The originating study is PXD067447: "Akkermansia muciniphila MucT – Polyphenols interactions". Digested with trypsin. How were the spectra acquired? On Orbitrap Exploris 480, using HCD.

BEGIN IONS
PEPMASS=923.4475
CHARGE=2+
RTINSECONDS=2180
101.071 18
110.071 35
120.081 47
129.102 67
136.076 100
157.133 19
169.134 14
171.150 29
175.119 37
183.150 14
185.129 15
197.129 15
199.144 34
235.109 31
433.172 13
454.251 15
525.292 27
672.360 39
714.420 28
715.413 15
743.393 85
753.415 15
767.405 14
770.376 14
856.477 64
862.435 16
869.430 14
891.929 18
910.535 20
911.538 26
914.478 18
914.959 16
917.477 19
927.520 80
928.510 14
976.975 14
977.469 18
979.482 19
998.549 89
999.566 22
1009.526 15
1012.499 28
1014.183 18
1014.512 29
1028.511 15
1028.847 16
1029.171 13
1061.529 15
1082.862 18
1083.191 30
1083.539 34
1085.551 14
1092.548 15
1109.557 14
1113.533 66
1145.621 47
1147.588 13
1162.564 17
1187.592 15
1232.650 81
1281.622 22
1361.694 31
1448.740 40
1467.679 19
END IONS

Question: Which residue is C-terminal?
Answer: Arginine, symbol R.

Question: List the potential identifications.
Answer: YAYSESFAAIAFAAHAR
Assignment confidence: 99%

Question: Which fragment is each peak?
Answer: y1 (175.12), y4 (454.25), y5 (525.29), y6 (672.36), y7 (743.39), y8 (856.48), y9 (927.52), y10 (998.55), y11 (1145.62), y12 (1232.65), y13 (1361.69), y14 (1448.74), b2 (235.11), internal AI-CO (157.13), internal AI (185.13), imm. H (110.07), imm. F (120.08), imm. Y (136.08)